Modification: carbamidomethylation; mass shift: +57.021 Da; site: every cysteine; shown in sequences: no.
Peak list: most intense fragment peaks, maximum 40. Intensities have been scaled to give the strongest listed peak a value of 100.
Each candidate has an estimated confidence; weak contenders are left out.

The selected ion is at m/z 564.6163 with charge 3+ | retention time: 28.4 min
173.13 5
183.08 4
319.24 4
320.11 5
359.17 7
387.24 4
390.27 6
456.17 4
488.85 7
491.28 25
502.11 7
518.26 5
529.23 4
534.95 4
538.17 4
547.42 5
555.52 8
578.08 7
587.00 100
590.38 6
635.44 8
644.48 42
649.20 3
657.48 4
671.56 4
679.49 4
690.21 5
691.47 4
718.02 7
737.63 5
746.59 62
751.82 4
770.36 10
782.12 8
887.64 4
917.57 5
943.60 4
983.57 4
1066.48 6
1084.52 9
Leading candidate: EAGFDPVRETVTAGSR, probability 99%
Explained intensity: 70%; Bond coverage: 11 of 15; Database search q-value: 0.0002; Measured neutral mass: 1690.827 Da; Order not shown by the fragments: P6-V7, R8-E9, G14-R16
Assignments:
  319.24 y3
  390.27 y4
  491.28 y5
  590.38 y6
  691.47 y7
  488.85 y9++
  587.00 y11++
  644.48 y12++
  718.02 y13++
  746.59 y14++
  782.12 y15++
  183.08 b2-H2O
  387.24 b4-H2O
  983.57 b9-H2O
  1084.52 b10-H2O
  173.13 a2

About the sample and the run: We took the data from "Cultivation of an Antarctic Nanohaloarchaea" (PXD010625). The sample: run type: fraction series; organism: Candidatus Nanohaloarchaeum antarcticus with Halorubrum lacusprofundi (enrichment co-culture); material: cells (whole cell protein extract); extract: SDS-PAGE gel slice, in-gel trypsin digest; fraction: gel slice 52-95 kDa. The proteins were cleaved with trypsin. Note that the instrument was Orbitrap Fusion Lumos. Fragments were measured at unit resolution, so match them within 0.5 m/z.